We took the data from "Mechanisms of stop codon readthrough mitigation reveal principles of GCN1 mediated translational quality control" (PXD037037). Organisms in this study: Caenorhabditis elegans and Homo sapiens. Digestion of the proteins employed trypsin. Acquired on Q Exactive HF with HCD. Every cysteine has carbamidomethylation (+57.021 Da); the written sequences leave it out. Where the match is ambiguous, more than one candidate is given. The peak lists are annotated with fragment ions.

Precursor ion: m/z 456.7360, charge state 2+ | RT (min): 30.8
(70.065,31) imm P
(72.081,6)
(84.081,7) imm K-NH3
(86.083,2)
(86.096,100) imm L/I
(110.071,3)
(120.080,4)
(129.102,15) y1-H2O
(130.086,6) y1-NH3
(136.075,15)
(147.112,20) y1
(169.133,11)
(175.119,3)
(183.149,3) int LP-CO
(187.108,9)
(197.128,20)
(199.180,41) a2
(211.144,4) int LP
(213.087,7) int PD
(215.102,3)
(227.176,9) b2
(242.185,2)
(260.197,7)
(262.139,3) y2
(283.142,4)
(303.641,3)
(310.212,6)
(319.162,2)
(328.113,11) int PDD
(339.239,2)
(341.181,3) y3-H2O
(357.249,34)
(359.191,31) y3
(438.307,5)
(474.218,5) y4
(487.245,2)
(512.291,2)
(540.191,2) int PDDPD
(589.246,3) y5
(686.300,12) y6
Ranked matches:
* ILPDDPDK	0.99
Modifications: none
Elemental formula: C40H65N9O15
Error: -2.8 ppm
Intensity explained: 68%
Source protein: Chromodomain-helicase-DNA-binding protein 1 (CHD1, O14646)
Position in protein: 1288-1295
Taxon: Homo sapiens
Stretches of unproven order: none